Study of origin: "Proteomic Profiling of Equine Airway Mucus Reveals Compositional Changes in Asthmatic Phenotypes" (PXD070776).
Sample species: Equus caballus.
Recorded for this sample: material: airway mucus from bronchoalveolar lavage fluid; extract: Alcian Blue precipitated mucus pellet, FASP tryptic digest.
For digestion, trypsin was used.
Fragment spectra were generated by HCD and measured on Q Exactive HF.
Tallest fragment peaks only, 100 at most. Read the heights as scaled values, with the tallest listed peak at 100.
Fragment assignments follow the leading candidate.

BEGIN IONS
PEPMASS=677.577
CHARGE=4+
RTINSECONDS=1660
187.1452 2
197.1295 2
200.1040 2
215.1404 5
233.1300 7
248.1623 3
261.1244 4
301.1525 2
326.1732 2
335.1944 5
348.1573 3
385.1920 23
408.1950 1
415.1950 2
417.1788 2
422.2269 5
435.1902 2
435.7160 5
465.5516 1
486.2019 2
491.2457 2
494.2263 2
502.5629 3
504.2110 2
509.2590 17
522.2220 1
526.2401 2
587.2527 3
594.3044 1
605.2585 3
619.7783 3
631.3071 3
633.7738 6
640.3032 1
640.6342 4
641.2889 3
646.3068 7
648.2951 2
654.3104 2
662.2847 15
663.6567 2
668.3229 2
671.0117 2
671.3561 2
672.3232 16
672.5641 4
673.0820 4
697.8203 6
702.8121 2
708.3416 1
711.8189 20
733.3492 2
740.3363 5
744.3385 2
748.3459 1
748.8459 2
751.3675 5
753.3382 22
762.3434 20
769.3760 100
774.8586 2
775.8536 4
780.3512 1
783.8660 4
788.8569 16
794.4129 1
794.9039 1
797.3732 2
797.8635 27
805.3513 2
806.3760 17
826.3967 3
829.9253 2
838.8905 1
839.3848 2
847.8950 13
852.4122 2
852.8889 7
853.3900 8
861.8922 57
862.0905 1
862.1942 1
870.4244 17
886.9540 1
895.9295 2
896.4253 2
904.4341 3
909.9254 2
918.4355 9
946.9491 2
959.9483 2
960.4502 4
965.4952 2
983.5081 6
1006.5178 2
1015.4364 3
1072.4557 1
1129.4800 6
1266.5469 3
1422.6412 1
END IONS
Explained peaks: 248.16 [y2], 301.15 [internal TAQ], 335.19 [y3], 348.16 [internal PYS], 385.19 [y7++], 408.20 [b7++], 415.20 [b3], 422.23 [y4], 435.19 [internal PYSS], 435.72 [y8++], 491.25 [y5-H2O], 509.26 [y5], 522.22 [internal PYSSS], 654.31 [y6-H2O], 672.32 [y6], 673.08 [parent-H2O++++], 751.37 [y7-H2O], 769.38 [y7], 852.41 [y8-H2O], 853.39 [y8-NH3], 870.42 [y8], 896.43 [b8-H2O], 965.50 [y9-H2O], 983.51 [y9]
Proposed peptide: REECSIPVCGGHGVTAQLTPYSSSTK (0.90)
Calculated monoisotopic mass: 2706.2741 Da
From protein: Prothrombin (F2, F7BFJ1)
Protein positions: 179-204
Species: Equus caballus
Measured neutral mass: 2706.279 Da